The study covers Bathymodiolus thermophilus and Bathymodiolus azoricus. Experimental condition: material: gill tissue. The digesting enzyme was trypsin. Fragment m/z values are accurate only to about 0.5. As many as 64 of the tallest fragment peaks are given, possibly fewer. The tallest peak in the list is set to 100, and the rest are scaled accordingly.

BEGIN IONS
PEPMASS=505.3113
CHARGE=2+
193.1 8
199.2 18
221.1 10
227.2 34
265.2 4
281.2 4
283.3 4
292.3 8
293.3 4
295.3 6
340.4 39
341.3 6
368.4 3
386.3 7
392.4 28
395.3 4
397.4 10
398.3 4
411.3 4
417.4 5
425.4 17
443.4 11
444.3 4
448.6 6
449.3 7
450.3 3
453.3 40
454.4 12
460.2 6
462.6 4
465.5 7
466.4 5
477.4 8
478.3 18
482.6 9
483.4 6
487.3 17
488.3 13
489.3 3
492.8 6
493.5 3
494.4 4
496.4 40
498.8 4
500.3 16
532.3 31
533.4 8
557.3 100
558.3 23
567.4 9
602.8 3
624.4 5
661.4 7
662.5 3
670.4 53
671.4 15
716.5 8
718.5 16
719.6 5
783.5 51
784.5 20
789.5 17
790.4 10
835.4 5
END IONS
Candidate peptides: {"ILILGGGPNR": "99%"}
Modified residues: none
Formula: C45H80N14O12
Theoretical neutral mass: 1008.6080 Da
Explained intensity: 61%
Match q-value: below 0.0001
Measured neutral mass: 1008.608 Da
Stretches of unproven order: P8-R10
Ions assigned:
  199.2 a2
  227.2 b2
  340.4 b3
  386.3 y3
  392.4 y8^2
  425.4 a4
  453.3 b4
  454.4 b4 M+1
  496.4 precursor-H2O^2
  500.3 y5
  557.3 y6
  558.3 y6 M+1
  567.4 b6
  624.4 b7
  670.4 y7
  671.4 y7 M+1
  783.5 y8
  784.5 y8 M+1